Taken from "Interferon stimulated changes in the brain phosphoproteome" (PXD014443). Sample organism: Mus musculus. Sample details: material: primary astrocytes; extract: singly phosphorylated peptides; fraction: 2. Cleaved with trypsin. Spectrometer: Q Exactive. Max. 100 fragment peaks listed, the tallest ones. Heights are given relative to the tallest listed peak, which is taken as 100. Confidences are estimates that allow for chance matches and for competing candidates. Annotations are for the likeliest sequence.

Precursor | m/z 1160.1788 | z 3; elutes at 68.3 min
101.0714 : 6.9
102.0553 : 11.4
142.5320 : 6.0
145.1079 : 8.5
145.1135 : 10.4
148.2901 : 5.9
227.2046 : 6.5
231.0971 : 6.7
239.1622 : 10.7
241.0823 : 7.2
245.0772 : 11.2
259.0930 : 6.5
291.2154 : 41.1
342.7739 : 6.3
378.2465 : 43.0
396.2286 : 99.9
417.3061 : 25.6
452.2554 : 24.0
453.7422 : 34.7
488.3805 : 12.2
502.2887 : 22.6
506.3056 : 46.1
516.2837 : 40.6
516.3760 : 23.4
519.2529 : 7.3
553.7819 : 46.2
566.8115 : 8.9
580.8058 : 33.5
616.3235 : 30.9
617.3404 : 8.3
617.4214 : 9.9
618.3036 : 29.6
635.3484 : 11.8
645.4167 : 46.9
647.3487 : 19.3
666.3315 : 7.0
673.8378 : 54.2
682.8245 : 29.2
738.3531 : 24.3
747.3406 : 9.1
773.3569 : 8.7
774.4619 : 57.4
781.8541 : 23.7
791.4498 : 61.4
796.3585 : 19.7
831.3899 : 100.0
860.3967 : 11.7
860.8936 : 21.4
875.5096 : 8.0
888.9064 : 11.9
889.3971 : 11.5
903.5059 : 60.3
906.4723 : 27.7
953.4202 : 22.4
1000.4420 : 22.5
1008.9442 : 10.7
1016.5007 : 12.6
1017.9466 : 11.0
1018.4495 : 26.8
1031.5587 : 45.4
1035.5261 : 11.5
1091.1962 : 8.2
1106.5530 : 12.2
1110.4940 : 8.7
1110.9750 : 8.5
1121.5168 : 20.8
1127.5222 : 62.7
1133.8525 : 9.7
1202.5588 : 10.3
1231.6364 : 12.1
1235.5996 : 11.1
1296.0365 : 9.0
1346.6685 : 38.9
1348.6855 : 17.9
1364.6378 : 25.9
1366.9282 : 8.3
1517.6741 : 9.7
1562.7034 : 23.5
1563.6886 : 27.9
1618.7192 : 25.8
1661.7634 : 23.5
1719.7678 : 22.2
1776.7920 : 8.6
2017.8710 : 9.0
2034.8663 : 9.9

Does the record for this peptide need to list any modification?
Yes: an iTRAQ 4-plex tag on the N-terminus, an iTRAQ 4-plex tag on K1, phosphorylation on S14 and an iTRAQ 4-plex tag on K26.

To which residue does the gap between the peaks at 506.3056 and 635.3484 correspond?
The gap comes to 129.0428. The residue that fits is glutamate (E), residue mass 129.0426.

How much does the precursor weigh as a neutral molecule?
Neutral mass = 3 × (m/z − 1.00728) = 3477.515 Da.

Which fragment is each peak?
y14-H3PO4^2 = 831.39, y6^2 = 396.23, parent-H3PO4^3 = 1127.52, y6 = 791.45, b5 = 903.51, b4 = 774.46, b9^2 = 673.84, b3 = 645.42, y9^2 = 553.78, y4 = 506.31, b6 = 1031.56, y2 = 378.25, y1 = 291.22, b6^2 = 516.28, b9 = 1346.67, y7^2 = 453.74, b7^2 = 580.81, b8^2 = 616.32, y10^2 = 618.30, y11^2 = 682.82, y7 = 906.47, y11 = 1364.64, b1 = 417.31, b10^2 = 738.35, b5^2 = 452.26, y13-H3PO4^2 = 781.85, y13-H3PO4 = 1562.70, y14-H3PO4 = 1661.76, b2 = 516.38, y16-H3PO4^2 = 953.42, b12 = 1719.77, b12^2 iso1 = 860.89, a2 = 488.38, y9 = 1106.55, b8 = 1231.64, y15-H3PO4^2 = 888.91, y5 = 635.35, b12^2 = 860.40, y8 = 1035.53, imm(E) = 102.06, internal DE = 245.08, y10 = 1235.60, y17-H3PO4^2 = 1017.95, a3 = 617.42, y12^2 = 747.34, y15-H3PO4 = 1776.79, tag ion = 145.11, y19-H3PO4^2 = 1110.98, y5-H2O = 617.34, a5 = 875.51, internal EE-H2O = 241.08, imm(Q) = 101.07, internal EE-CO = 231.10, internal EE = 259.09

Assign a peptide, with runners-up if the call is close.
[iTRAQ4plex]-K[iTRAQ4plex]VEEEQEADEEDVS[Phospho]EEEAEDREGASK[iTRAQ4plex]
Confidence in the match: 0.99

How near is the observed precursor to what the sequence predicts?
Taking 1160.1792 as the calculated m/z, the error equals -0.3 ppm.